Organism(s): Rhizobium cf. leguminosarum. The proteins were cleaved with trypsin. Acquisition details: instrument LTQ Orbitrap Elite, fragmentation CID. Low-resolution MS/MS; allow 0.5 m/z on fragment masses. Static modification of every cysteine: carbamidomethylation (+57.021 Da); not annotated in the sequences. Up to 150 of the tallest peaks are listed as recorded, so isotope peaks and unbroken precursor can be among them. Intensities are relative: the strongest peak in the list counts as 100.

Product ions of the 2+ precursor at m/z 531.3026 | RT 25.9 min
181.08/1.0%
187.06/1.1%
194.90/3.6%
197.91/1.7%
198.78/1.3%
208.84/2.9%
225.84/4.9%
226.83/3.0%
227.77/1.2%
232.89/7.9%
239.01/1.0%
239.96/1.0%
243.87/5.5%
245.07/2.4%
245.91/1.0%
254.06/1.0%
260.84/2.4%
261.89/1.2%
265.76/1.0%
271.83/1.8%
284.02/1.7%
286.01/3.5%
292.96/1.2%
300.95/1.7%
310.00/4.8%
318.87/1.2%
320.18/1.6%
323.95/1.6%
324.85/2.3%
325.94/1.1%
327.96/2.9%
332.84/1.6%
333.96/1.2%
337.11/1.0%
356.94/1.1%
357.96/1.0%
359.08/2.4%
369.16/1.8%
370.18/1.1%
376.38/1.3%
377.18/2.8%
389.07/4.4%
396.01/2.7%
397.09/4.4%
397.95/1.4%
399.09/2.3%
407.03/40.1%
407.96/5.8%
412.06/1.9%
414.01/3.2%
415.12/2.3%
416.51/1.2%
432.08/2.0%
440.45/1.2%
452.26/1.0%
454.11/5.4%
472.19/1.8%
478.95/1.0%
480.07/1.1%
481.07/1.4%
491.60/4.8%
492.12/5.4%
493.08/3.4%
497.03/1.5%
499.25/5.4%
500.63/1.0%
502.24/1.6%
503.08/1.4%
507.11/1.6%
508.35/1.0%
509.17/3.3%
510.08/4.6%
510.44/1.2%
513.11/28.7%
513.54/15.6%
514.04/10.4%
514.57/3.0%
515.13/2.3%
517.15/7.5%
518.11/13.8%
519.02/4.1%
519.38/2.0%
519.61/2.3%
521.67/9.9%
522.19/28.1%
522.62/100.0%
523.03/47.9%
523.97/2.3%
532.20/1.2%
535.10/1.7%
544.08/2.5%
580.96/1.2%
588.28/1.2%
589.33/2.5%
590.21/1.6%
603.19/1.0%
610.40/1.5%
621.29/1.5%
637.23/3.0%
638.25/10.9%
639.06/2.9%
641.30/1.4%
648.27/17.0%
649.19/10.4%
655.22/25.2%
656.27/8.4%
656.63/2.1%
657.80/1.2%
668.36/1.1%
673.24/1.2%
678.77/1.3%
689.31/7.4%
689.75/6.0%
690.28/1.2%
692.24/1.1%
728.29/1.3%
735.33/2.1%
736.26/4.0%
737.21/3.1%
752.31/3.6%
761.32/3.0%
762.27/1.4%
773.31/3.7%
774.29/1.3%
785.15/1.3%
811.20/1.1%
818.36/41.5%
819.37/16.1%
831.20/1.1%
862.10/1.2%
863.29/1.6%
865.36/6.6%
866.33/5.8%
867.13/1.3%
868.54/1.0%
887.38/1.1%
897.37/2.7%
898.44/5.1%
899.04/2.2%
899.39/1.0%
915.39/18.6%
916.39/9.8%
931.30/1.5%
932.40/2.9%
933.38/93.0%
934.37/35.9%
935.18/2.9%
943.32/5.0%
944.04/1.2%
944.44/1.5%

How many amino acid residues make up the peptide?
It contains 9 residues.

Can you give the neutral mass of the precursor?
The neutral mass is 1060.591 Da, from (m/z − 1.00728) × 2.

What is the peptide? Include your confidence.
KDGLIQPYK
Match confidence: 0.99

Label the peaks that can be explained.
m/z 522.62: p-18^2+
m/z 933.38: y8
m/z 523.03: p-17^2+
m/z 818.36: y7
m/z 407.03: y3
m/z 934.37: y8 isotope
m/z 655.22: b6
m/z 915.39: b8
m/z 648.27: y5
m/z 819.37: y7 isotope
m/z 518.11: y4-17
m/z 638.25: b6-17
m/z 656.27: b6 isotope
m/z 407.96: y3 isotope
m/z 499.25: a5
m/z 898.44: b8-17
m/z 310.00: y2
m/z 389.07: y3-18
m/z 397.09: b4-17
m/z 519.02: y4-17 isotope
m/z 752.31: b7
m/z 509.17: b5-18
m/z 761.32: y6
m/z 637.23: b6-18
m/z 639.06: b6-17 isotope
m/z 897.37: b8-18
m/z 735.33: b7-17
m/z 762.27: y6 isotope
m/z 397.95: b4-17 isotope

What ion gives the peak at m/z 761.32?
Peak m/z 761.32 -> y6: the last 6 residues (LIQPYK), charge 1+.

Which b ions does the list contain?
b6, b7 and b8.

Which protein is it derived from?
Iron ABC transporter substrate-binding protein (A4A59_05455, A0A154I7W5, Rhizobium leguminosarum), residues 111 to 119; the same sequence is also encoded elsewhere (other genes: 17).